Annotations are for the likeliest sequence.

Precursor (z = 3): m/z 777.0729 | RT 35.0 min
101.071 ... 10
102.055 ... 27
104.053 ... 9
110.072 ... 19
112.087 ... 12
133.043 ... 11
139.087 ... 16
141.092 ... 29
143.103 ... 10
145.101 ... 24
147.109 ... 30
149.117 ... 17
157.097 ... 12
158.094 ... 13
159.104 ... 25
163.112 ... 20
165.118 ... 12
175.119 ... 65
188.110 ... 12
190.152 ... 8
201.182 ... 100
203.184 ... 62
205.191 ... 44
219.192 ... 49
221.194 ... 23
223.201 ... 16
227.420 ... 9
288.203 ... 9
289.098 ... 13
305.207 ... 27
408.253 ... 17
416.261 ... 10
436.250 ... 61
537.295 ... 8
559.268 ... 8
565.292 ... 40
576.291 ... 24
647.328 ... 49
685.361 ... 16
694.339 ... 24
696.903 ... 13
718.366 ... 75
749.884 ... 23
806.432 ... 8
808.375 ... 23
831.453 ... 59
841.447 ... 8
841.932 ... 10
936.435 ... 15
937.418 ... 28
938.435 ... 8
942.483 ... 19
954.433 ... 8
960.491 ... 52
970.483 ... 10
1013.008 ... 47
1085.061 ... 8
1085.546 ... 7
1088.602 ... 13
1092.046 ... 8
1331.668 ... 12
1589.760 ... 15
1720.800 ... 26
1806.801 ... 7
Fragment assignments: 101.071 [immonium Q] | 102.055 [immonium E] | 104.053 [immonium M] | 112.087 [immonium R-NH3] | 133.043 [immonium C(cam)] | 158.094 [y1-NH3] | 175.119 [y1] | 288.203 [y2] | 289.098 [int. C[Carbamidomethyl]Q] | 408.253 [a1] | 416.261 [y3] | 436.250 [b1] | 537.295 [a2] | 559.268 [y4-NH3] | 565.292 [b2] | 576.291 [y4] | 647.328 [y5] | 685.361 [b6^2+] | 694.339 [b3] | 696.903 [y9^2+] | 718.366 [y6] | 749.884 [b7^2+] | 806.432 [b8^2+] | 808.375 [b4] | 831.453 [y7] | 841.932 [b9^2+] | 937.418 [b5] | 942.483 [y8-H2O] | 960.491 [y8] | 1013.008 [b12-NH3^2+]
Likeliest peptide: [iTRAQ8plex]-MEENEK[iTRAQ8plex]ELAAC[Carbamidomethyl]QLR, probability 0.99
Chemical formula: C83[13C]14H165N27[15N]2O32S2; Monoisotopic mass: 2328.2027 Da; Error: -2.5 ppm; Backbone bonds with an ion: 13 of 13; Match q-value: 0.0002

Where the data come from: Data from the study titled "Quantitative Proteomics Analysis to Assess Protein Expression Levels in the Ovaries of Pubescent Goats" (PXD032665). The sample under study is from Capra hircus. Sample conditions: strain: Anhui white goat; material: ovary; itraq mix: prepubertal and pubertal ovaries. Digest: trypsin. Acquisition was done on Q Exactive HF.